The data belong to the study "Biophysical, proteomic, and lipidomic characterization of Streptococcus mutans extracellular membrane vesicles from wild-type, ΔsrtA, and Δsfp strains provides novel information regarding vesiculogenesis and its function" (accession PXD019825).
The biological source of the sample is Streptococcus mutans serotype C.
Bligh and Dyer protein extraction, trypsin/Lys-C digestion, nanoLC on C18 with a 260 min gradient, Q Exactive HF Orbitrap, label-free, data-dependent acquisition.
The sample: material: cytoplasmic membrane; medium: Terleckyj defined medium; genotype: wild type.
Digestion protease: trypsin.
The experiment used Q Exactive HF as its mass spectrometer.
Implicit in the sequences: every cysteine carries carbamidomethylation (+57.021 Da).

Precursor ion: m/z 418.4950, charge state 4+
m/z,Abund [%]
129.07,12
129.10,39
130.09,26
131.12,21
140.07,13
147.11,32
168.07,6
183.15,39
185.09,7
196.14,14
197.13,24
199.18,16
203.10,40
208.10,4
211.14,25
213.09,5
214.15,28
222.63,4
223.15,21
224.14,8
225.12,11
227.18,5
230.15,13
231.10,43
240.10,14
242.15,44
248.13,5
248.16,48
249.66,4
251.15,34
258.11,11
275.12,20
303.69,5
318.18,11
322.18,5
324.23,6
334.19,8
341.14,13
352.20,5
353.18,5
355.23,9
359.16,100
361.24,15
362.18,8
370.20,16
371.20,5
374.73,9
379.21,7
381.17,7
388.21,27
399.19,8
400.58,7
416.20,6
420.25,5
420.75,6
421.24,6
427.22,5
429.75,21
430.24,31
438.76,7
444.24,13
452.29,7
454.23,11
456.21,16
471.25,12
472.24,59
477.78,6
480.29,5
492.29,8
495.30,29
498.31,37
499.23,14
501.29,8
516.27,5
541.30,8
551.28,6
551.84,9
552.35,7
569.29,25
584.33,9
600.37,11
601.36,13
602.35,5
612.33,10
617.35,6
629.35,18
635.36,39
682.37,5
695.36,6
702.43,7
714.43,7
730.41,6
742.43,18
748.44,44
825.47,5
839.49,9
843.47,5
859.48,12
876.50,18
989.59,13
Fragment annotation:
129.10	y1-H2O
130.09	y1-NH3
147.11	y1
183.15	internal-LP-CO
199.18	internal-LL-CO
203.10	a2
211.14	internal-LP
213.09	b2-H2O
214.15	internal-QL-CO
223.15	internal-LH-CO
227.18	internal-LL
230.15	y2-H2O
231.10	b2
240.10	internal-EQ-H2O
242.15	internal-QL
248.16	y2
249.66	y4++
251.15	internal-LH
258.11	internal-EQ
275.12	internal-HH
318.18	y5++
324.23	internal-LPL
334.19	internal-HIT-H2O
341.14	b3-H2O
352.20	internal-HIT
355.23	internal-LLQ
359.16	b3
361.24	y3
374.73	y6++
379.21	internal-QLH
388.21	internal-LHH
400.58	y10+++
429.75	y7-H2O++
430.24	y7-NH3++
438.76	y7++
444.24	a4
452.29	internal-QLPL
454.23	b4-H2O
472.24	b4
480.29	y4-H2O
492.29	internal-LQLH
495.30	y8++
498.31	y4
501.29	internal-LHHI
516.27	internal-QLHH
541.30	a5
551.28	b5-H2O
551.84	y9++
569.29	b5
600.37	y10++
617.35	y5-H2O
635.36	y5
682.37	b6
702.43	internal-PLLQLH
748.44	y6
859.48	y7-NH3
876.50	y7
989.59	y8
Interpretation: TEQLPLLQLHHITK
P(correct): 0.99
Mods: none | Chemical formula: C76H127N21O21 | Calculated mass: 1669.9515 Da | Error: -0.4 ppm | Cleavages seen: 12 of 13 | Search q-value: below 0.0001 | Taxon: Streptococcus mutans | Precursor neutral mass: 1669.951 Da | Order not shown by the fragments: T1-E2